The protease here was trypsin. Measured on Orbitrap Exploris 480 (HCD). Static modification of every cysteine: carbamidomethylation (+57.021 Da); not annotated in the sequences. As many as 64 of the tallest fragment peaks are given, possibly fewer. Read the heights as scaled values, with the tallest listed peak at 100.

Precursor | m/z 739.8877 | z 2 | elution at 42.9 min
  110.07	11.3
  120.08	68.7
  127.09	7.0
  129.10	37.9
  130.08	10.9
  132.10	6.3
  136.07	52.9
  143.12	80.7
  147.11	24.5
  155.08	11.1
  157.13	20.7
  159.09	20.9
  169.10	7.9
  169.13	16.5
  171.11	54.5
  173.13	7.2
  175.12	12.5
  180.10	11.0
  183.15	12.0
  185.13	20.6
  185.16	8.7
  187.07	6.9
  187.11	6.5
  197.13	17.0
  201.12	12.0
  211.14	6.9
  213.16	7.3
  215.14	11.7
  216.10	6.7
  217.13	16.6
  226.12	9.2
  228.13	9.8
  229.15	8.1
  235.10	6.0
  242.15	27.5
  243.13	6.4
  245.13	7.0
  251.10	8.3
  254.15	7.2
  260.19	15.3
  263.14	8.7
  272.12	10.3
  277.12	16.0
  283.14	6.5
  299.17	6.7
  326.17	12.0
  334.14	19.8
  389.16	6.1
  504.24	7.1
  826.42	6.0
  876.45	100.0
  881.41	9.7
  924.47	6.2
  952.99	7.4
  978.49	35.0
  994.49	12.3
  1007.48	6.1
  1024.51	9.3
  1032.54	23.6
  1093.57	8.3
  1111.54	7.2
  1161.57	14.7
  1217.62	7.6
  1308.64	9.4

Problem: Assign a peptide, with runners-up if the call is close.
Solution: AVFEGVPQFEISR
Reliability: very strong, 99%

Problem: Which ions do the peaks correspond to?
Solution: y1 (175.12); y7 (876.45); y9 (1032.54); y10 (1161.57); y11 (1308.64); b2 (171.11); b5 (504.24); b11 (1217.62); a2 (143.12); int. GVP (254.15); int. FEG (334.14); imm(F) (120.08)

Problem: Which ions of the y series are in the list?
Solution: y1, y7, y9, y10 and y11.

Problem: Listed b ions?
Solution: b2, b5 and b11.

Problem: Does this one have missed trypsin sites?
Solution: No.